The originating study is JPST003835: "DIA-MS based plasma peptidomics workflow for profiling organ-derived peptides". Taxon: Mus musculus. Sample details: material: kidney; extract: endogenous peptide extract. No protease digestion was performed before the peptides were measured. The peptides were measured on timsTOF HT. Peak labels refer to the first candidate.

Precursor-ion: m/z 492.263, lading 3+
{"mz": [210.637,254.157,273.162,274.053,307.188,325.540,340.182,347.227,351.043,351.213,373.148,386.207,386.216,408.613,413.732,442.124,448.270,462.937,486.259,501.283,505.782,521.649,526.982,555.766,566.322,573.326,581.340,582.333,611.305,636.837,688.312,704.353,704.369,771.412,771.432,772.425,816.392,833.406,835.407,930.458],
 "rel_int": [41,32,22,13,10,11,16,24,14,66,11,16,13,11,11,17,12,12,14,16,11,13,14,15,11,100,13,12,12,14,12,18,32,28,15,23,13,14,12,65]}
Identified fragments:
347.23	y3 +SLK
573.33	y5 +PE
704.37	y6 +M
833.41	y7 +E
930.46	y8 +P
611.31	y11++ +PPP
254.16	b2 +PR
351.21	b3 +P
448.27	b4 +P
273.16	b5++ +P
771.41	b7 +PE
386.21	b7++
816.39	y7-NH3
555.77	b10-H2O++
486.26	precursor-H2O+++
Assignment: PRPPPPEMPESLK
ID confidence: 0.99
Modified residues: none | Elemental formula: C66H107N17O19S | Theoretical neutral mass: 1473.7650 Da | Backbone bonds with an ion: 8 of 12 | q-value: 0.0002 | Taxon: Mus musculus | Residues the ladder does not order: P1-R2, P9-E10, S11-K13